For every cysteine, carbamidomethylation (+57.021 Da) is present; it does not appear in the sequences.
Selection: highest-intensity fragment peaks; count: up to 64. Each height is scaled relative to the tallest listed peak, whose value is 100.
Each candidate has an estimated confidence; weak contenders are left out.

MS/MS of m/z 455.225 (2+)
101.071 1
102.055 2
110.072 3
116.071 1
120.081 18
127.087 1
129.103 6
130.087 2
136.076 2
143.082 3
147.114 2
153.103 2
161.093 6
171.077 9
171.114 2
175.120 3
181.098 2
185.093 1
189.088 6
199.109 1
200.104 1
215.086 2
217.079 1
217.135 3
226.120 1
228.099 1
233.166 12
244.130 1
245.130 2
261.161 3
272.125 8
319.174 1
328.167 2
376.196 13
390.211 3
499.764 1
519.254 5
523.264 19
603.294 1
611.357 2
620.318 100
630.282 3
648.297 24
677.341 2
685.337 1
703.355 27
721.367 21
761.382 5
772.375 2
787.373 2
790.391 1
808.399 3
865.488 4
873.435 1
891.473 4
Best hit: TSTPFGSGR - 99%
Chemical formula: C38H60N12O14 | Theoretical neutral mass: 908.4352 Da | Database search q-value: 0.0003
Fragment matches:
101.071 1 [?]
102.055 2 [?]
110.072 3 [?]
116.071 1 [?]
120.081 18 [Imm-F]
127.087 1 [?]
129.103 6 [?]
130.087 2 [?]
136.076 2 [?]
143.082 3 [?]
147.114 2 [?]
153.103 2 [?]
161.093 6 [a2]
171.077 9 [b2-H2O]
171.114 2 [internal TP-CO]
175.120 3 [y1]
181.098 2 [internal TP-H2O]
185.093 1 [?]
189.088 6 [b2]
199.109 1 [internal TP]
200.104 1 [?]
215.086 2 [?]
217.079 1 [?]
217.135 3 [internal PF-CO]
226.120 1 [?]
228.099 1 [?]
233.166 12 [?]
244.130 1 [?]
245.130 2 [internal PF]
261.161 3 [?]
272.125 8 [b3-H2O]
319.174 1 [y3]
328.167 2 [?]
376.196 13 [y4]
390.211 3 [?]
499.764 1 [?]
519.254 5 [?]
523.264 19 [y5]
603.294 1 [y6-NH3]
611.357 2 [?]
620.318 100 [y6]
630.282 3 [?]
648.297 24 [?]
677.341 2 [?]
685.337 1 [?]
703.355 27 [y7-H2O]
721.367 21 [y7]
761.382 5 [?]
772.375 2 [?]
787.373 2 [?]
790.391 1 [y8-H2O]
808.399 3 [y8]
865.488 4 [?]
873.435 1 [?]
891.473 4 [?]

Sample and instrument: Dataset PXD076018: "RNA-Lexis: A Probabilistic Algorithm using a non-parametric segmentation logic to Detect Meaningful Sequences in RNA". Sample origin: Homo sapiens. Proteins were proteolysed with trypsin. Source instrument: Orbitrap Exploris 480. Processing: isotope clusters collapsed and converted to charge 1; other peaks left as measured.